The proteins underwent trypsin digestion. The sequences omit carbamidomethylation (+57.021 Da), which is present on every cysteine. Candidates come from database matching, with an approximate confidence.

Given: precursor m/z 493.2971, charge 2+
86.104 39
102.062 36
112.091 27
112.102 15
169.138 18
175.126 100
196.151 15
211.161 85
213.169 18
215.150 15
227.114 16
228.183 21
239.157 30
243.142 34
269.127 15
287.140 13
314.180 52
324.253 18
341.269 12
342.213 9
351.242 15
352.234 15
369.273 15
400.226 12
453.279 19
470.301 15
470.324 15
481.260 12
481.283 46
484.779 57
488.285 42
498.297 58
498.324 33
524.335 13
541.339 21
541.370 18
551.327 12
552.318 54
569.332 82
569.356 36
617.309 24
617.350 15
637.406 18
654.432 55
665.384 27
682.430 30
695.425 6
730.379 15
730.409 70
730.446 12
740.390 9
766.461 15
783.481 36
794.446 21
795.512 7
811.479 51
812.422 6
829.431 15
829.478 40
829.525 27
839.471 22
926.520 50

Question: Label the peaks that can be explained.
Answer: 488.285 [y4] | 730.409 [y6] | 829.478 [y7] | 498.297 [b4] | 569.332 [b5] | 682.430 [b6] | 811.479 [b7] | 287.140 [y2-NH3] | 400.226 [y3-NH3] | 352.234 [b3-NH3] | 481.283 [b4-NH3] | 551.327 [b5-H2O] | 552.318 [b5-NH3] | 794.446 [b7-NH3] | 228.183 [a2] | 341.269 [a3] | 654.432 [a6] | 484.779 [prec-NH3²⁺]

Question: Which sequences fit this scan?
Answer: RVLEAIER
How sure: very strong, 99%

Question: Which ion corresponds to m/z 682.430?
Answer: m/z 682.430 is labelled b6, which refers to the first 6 residues (RVLEAI), charge 1+.

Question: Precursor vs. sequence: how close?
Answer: Expected m/z 493.2931; deviation +8.1 ppm.